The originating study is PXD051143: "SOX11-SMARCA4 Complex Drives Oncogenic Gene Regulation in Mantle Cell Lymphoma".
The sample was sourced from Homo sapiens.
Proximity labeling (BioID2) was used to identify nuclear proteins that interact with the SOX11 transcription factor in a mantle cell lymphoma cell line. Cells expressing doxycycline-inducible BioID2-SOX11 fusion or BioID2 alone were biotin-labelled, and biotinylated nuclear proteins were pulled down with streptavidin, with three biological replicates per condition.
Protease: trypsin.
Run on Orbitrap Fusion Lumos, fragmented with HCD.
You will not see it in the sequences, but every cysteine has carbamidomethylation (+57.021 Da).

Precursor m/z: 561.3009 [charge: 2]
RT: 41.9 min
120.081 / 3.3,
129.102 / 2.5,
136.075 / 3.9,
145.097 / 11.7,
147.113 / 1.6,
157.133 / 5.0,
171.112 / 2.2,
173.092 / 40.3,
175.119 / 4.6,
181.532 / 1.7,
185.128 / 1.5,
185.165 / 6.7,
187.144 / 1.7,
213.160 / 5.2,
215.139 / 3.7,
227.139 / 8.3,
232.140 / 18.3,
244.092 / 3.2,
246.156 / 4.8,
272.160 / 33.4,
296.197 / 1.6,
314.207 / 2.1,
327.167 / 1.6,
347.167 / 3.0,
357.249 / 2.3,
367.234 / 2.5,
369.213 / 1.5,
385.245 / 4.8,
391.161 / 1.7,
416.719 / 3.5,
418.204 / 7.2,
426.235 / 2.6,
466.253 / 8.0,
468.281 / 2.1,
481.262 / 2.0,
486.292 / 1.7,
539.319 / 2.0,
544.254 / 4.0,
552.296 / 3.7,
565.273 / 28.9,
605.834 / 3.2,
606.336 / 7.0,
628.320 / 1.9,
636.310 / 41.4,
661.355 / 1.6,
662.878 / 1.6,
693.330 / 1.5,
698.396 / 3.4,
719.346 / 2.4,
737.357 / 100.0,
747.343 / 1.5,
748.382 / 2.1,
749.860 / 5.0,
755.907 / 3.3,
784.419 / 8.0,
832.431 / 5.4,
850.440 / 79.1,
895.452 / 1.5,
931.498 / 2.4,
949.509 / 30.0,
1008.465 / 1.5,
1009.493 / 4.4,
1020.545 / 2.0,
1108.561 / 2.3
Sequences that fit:
1. TAVLTAFAN[Deamidated]GR | 99%
PTMs: deamidation on N9; Share of listed intensity explained: 84%; Bonds covered: 10 of 10; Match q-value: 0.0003; Order not shown by the fragments: none
Peak assignments:
| m/z | ion |
|---|---|
| 120.081 | immonium F |
| 145.097 | a2 |
| 171.112 | int. AV |
| 173.092 | b2 |
| 175.119 | y1 |
| 185.165 | int. VL-CO |
| 187.144 | int. LT-CO |
| 213.160 | int. VL |
| 215.139 | int. LT |
| 232.140 | y2 |
| 244.092 | int. AN[Deamidated]G |
| 272.160 | b3 |
| 296.197 | int. VLT-H2O |
| 314.207 | int. VLT |
| 347.167 | y3 |
| 357.249 | a4 |
| 367.234 | b4-H2O |
| 385.245 | b4 |
| 391.161 | int. FAN[Deamidated]G |
| 416.719 | y8-H2O(2+) |
| 418.204 | y4 |
| 466.253 | y9-H2O(2+) |
| 468.281 | b5-H2O |
| 486.292 | b5 |
| 539.319 | b6-H2O |
| 552.296 | parent-H2O(2+) |
| 565.273 | y5 |
| 636.310 | y6 |
| 719.346 | y7-H2O |
| 737.357 | y7 |
| 832.431 | y8-H2O |
| 850.440 | y8 |
| 931.498 | y9-H2O |
| 949.509 | y9 |
| 1020.545 | y10 |